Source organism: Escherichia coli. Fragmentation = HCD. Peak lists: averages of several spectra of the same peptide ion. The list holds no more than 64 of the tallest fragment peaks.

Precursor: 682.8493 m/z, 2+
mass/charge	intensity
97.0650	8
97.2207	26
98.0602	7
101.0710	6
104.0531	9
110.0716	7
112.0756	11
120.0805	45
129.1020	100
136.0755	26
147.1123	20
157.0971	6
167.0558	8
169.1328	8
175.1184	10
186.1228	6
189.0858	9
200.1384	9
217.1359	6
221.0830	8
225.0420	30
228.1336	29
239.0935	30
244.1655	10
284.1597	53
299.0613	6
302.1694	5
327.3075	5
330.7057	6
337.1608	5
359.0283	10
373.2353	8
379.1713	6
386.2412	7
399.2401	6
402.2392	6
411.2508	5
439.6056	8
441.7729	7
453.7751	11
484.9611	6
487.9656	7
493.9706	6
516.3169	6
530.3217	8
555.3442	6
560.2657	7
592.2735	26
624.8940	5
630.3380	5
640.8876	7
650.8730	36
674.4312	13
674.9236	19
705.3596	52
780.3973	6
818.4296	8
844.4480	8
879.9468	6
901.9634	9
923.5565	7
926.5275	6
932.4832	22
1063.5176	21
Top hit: STLMNILGC[+57.0215]LDK, very strong
PTMs: carbamidomethylation on C9 | Formula: C57H101N15O19S2 | Matched intensity: 36% | Protein: Macrolide export ATP-binding/permease protein MacB (macB, P75831) | Protein positions: 48-59 | Stretches of unproven order: S1-T2, N5-I6, G8-D11
Peak identities: 147.1123 = y1 +K | 592.2735 = y5 | 705.3596 = y6 +L | 932.4832 = y8 +NI | 1063.5176 = y9 +M | 189.0858 = b2 +ST | 302.1694 = b3 +L | 129.1020 = y1-H2O | 284.1597 = b3-H2O | 104.0531 = immonium M